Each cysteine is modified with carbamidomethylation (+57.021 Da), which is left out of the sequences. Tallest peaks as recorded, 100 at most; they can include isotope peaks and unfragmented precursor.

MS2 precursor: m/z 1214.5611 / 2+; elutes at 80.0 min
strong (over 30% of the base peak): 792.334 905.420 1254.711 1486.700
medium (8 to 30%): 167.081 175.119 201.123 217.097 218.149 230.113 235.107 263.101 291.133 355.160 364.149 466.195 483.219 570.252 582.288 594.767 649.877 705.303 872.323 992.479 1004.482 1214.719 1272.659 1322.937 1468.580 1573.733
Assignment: FDFTSGSISPEQQVISEENDAK (confidence 0.90)
Calculated monoisotopic mass: 2427.1078 Da | Cleavages seen: 8 of 21 | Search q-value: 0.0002 | Source protein: Glycolipid 2-alpha-mannosyltransferase (KRE2, P27809) | Position in protein: 44-65 | Taxon: Saccharomyces cerevisiae | Neutral mass: 2427.108 Da | Cleavage: one end was not made by the enzyme | Residues the ladder does not order: F1-D2, F3-I8, P10-Q13, E17-D20, A21-K22
Peak assignments:
y2	218.149
y6	705.303
y7	792.334
y8	905.420
y9	1004.482
y13	1486.700
y14	1573.733
b2	263.101
y2-NH3	201.123
a2	235.107
int PEQ	355.160
int DFT	364.149
int PEQQ	483.219
int PEQQV	582.288

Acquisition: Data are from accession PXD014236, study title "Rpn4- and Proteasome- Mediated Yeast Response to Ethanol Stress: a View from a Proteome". Sample from Saccharomyces cerevisiae. Conditions of this sample: medium: YPD. Digestion: trypsin. MS/MS acquired on Q Exactive HF.